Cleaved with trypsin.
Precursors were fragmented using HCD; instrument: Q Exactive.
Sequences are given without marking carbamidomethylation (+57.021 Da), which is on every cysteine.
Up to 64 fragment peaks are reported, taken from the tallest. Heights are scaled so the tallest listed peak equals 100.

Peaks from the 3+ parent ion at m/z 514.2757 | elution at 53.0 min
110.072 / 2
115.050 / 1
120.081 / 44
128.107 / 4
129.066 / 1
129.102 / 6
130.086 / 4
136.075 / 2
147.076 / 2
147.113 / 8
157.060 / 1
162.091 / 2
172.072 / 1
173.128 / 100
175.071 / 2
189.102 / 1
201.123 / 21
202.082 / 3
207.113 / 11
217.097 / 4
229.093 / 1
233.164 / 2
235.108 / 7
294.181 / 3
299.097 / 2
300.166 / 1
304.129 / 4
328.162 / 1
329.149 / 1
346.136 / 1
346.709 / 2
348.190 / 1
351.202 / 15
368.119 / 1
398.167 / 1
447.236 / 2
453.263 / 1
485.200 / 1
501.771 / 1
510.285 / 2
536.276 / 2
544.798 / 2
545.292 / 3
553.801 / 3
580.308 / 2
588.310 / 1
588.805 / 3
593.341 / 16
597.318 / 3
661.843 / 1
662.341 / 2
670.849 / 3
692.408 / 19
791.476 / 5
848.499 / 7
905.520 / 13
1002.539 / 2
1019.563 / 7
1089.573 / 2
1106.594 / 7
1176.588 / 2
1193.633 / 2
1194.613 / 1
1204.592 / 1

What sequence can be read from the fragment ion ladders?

In neutral form, the 3+ precursor at m/z 514.2757 has a mass of 1539.805 Da.

y ladder as read from the C-terminus, with water plus a proton (19.018) as the base:
y1 147.113: +128.095 = K
y2 294.181: +147.068 = F
y3 351.202: +57.021 = G
y ion 593.341: +242.139 = a gap (could be E + L/I, or K + N, in either order)
y ion 692.408: +99.067 = V
y ion 791.476: +99.068 = V
y ion 848.499: +57.023 = G
y ion 905.520: +57.021 = G
y ion 1019.563: +114.043 = N
y ion 1106.594: +87.031 = S
y ion 1193.633: +87.039 = S
Last y -> MH+ (whole peptide): 347.18 = a gap, not read here

The b-ion series, read from the N-terminus, with a start of 1.007 (one proton):
b2 201.123: +200.116 = a gap (could be L/I + S, or T + V, in either order)
b3 348.190: +147.067 = F

So far the sequence reads [gap 200.116]FSSNGGVV[gap 242.139]GFK, with masses in place of the unread parts.

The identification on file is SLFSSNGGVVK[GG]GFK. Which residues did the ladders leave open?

The gap of 200.116 is SL, calculated 200.116.
The gap of 242.139 is K[GG], calculated 242.138.
Total: 1539.805 Da calculated, 1539.805 Da from the precursor.

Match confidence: 0.99
Annotated peaks:
* 147.113 = y1
* 294.181 = y2
* 351.202 = y3
* 593.341 = y4
* 692.408 = y5
* 346.709 = y5²⁺
* 791.476 = y6
* 848.499 = y7
* 905.520 = y8
* 453.263 = y8²⁺
* 1019.563 = y9
* 510.285 = y9²⁺
* 1106.594 = y10
* 553.801 = y10²⁺
* 1193.633 = y11
* 597.318 = y11²⁺
* 670.849 = y12²⁺
* 201.123 = b2
* 348.190 = b3
* 129.102 = y1-H2O
* 130.086 = y1-NH3
* 1002.539 = y9-NH3
* 501.771 = y9-NH3²⁺
* 1089.573 = y10-NH3
* 544.798 = y10-H2O²⁺
* 545.292 = y10-NH3²⁺
* 588.310 = y11-H2O²⁺
* 588.805 = y11-NH3²⁺
* 661.843 = y12-H2O²⁺
* 662.341 = y12-NH3²⁺
* 173.128 = a2
* 115.050 = int. GG
* 147.076 = int. SS-CO
* 157.060 = int. SS-H2O
* 172.072 = int. NG
* 175.071 = int. SS
* 202.082 = int. SN
* 207.113 = int. FS-CO
* 217.097 = int. FS-H2O
* 229.093 = int. NGG
* 235.108 = int. FS
* 300.166 = int. K[GG]G
* 328.162 = int. NGGV
* 346.136 = int. SSNG
* 447.236 = int. K[GG]GF
* 120.081 = imm. F